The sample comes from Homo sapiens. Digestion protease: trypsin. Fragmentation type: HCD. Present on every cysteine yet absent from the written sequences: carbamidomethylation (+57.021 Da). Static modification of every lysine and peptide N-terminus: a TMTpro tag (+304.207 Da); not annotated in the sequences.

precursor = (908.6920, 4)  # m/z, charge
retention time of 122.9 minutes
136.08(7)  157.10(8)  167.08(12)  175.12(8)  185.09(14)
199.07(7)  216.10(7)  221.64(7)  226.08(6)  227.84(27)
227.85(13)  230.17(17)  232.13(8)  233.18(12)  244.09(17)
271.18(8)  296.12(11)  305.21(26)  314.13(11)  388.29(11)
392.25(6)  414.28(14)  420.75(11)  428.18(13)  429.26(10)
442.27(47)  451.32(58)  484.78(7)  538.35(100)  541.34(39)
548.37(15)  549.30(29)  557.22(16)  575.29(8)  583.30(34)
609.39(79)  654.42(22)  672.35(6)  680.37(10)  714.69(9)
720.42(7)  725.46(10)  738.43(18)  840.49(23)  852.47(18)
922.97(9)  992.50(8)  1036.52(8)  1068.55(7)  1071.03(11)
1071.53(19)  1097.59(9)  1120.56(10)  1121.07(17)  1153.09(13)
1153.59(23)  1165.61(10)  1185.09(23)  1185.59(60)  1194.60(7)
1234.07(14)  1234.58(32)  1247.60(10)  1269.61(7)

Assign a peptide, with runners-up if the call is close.
HVIADQEVM[Oxidation]ETNRVES[Phospho]VEPSENEASK
Est. probability: 0.90
Not ruled out: HVIADQEVM[Oxidation]ET[Phospho]NRVESVEPSENEASK, probability 0.05
These differ only in where the modification sits.

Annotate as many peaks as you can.
int(PS-CO) 157.10; int(PS-H2O) 167.08; int(PS) 185.09; int(TN) 216.10; b1(2+) 221.64; int(DQ) 244.09; b2(2+) 271.18; int(EPS-H2O) 296.12; intact tag 305.21; int(EPS) 314.13; a1 414.28; b5(2+) 420.75; int(PSEN) 428.18; b1 442.27; y1 451.32; b6(2+) 484.78; y2 538.35; b2 541.34; b7(2+) 549.30; int(PSENE) 557.22; y8(2+) 583.30; y3 609.39; b3 654.42; b9(2+) 672.35; y4-H2O 720.42; b4 725.46; y4 738.43; b5 840.49; y5 852.47; b15(2+) 1036.52; y7 1068.55; b16-H3PO4(2+) 1071.03; b16-H3PO4(2+) M+1 1071.53; b7 1097.59; b17-H3PO4(2+) 1120.56; b17-H3PO4(2+) M+1 1121.07; y8 1165.61; b18-H3PO4(2+) 1185.09; b18-H3PO4(2+) M+1 1185.59; b18(2+) 1234.07; b18(2+) M+1 1234.58

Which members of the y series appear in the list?
y1, y2, y3, y4, y5, y7 and y8.

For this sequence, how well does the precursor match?
theoretical_mz=908.6915; error=+0.5 ppm.